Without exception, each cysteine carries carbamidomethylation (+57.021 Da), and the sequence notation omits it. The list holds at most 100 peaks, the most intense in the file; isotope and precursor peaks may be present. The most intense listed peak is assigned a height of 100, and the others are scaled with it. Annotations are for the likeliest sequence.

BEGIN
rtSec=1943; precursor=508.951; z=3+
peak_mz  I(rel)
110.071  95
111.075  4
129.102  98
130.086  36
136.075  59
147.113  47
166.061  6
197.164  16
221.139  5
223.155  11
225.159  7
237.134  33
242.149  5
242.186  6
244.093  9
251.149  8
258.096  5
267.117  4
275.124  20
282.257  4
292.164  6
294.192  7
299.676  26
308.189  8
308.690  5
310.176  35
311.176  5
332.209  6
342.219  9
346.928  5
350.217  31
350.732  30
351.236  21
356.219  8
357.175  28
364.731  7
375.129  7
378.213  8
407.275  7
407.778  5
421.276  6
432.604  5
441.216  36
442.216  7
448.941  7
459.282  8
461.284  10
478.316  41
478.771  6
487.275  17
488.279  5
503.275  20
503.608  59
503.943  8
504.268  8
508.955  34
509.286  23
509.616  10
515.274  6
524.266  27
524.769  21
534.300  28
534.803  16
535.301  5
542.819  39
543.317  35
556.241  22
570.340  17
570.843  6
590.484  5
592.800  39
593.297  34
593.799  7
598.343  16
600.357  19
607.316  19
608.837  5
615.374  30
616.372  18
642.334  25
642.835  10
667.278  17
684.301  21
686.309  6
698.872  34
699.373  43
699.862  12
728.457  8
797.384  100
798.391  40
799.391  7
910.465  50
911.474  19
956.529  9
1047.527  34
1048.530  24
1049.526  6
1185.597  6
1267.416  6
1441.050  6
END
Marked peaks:
mz,ion
110.071,imm H
111.075,imm H isotope
129.102,y1-H2O
130.086,y1-NH3
136.075,imm Y
147.113,y1
223.155,internal-HI-CO
225.159,b2-NH3
237.134,internal-VH
242.149,internal-LQ
242.186,b2
244.093,internal-QD
251.149,internal-HI
275.124,internal-HH
292.164,y2-H2O
299.676,b5-NH3++
308.189,b5++
308.690,b5++ isotope
310.176,y2
311.176,y2 isotope
350.217,internal-LVH
356.219,b6-NH3++
357.175,internal-LQD
364.731,b6++
421.276,b7++
441.216,y3
442.216,y3 isotope
461.284,b4-NH3
478.316,b4
487.275,internal-LVHH
488.279,internal-LVHH isotope
503.275,precursor-NH3+++
524.266,y8++
524.769,y8++ isotope
534.300,b9-NH3++
534.803,b9-NH3++ isotope
535.301,b9-NH3++ 2nd isotope
542.819,b9++
543.317,b9++ isotope
556.241,y4
592.800,y9++
593.297,y9++ isotope
593.799,y9++ 2nd isotope
598.343,b5-NH3
615.374,b5
616.372,b5 isotope
642.334,y10++
642.835,y10++ isotope
667.278,y5-NH3
684.301,y5
698.872,y11++
699.373,y11++ isotope
728.457,b6
797.384,y6
798.391,y6 isotope
799.391,y6 2nd isotope
910.465,y7
911.474,y7 isotope
1047.527,y8
1048.530,y8 isotope
1049.526,y8 2nd isotope
Suggested sequence: KLVHHILQDMYK [0.99]
Mods: none
Formula: C70H113N19O17S
Calculated mass: 1523.8283 Da
Bond coverage: 11 of 11
Protein match: THUMP domain-containing protein 1 (THUMPD1, Q9NXG2)
Position in protein: 139-150
Residues the ladder does not order: none

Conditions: Taxonomy: Homo sapiens. The spectra were recorded with HCD fragmentation.